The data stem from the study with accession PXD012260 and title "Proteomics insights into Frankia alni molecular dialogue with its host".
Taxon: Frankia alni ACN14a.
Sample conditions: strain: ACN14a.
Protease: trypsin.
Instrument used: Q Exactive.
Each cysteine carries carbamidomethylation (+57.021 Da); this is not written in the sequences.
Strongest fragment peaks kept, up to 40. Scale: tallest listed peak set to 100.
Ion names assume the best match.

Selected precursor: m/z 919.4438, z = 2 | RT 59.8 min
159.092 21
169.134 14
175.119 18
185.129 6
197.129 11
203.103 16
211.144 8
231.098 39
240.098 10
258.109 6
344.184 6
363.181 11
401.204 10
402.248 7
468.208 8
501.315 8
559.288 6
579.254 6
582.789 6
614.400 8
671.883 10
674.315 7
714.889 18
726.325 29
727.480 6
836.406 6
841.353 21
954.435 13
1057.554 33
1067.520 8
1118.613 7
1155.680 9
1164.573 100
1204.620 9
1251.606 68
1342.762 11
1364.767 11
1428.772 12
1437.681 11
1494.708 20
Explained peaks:
- 175.119: y1
- 363.181: y3
- 579.254: y5
- 726.325: y6
- 841.353: y7
- 954.435: y8
- 1067.520: y9
- 1164.573: y10
- 582.789: y10++
- 1251.606: y11
- 1437.681: y12
- 1494.708: y13
- 231.098: b2
- 344.184: b3
- 401.204: b4
- 674.315: b6
- 203.103: a2
- 211.144: int(PL)
- 159.092: imm. W
Interpretation: TELGWSPLIDFSEGMR, 99%
Calculated monoisotopic mass: 1836.8716 Da
Organism: Frankia alni
Precursor neutral mass: 1836.873 Da
Stretches of unproven order: T1-E2, S12-E13, G14-M15
Further peaks fit a co-eluting peptide: TTDHGVTVSLESGTTIDAELLLVAVGR [z=3] - y4 402.248, y5 501.315, y6 614.400, y7 727.480, y11 1155.680